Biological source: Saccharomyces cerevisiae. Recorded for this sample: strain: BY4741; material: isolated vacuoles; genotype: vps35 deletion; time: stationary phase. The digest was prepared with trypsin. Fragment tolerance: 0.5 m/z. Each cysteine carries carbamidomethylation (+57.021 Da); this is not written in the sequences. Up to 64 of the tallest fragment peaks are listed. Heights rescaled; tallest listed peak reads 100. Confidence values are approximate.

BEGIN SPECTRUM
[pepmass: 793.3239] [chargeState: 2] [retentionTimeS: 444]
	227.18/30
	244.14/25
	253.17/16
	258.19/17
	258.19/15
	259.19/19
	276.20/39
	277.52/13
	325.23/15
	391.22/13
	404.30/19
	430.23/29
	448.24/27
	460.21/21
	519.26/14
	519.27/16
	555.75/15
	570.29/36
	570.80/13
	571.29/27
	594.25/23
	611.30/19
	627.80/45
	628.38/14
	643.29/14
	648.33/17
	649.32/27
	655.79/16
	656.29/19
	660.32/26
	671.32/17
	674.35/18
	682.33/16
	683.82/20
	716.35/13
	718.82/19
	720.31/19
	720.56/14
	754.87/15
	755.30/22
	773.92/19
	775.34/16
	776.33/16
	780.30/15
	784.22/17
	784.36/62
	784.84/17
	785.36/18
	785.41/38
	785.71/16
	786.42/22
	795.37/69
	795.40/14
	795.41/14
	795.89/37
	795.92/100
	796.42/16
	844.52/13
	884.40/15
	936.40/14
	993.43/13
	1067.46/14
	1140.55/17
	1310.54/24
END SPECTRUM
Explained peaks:
y2-18 258.19
y2-17 259.19
y2 276.20
y3 391.22
y4 448.24
y5 519.27
y10(2+) 570.29
y11(2+) 627.80
b6-17 643.29
y6 648.33
b6 660.32
prec-18(2+) 784.36
b9 1067.46
b12 1310.54
Top candidate: AMEDGRYDEAGDEK
Match probability: 99%
Mods: none
Monoisotopic mass: 1584.6362 Da
Taxon: Saccharomyces cerevisiae
Neutral mass: 1584.633 Da
Residues the ladder does not order: A1-E3, G5-R6, Y7-D8, E13-K14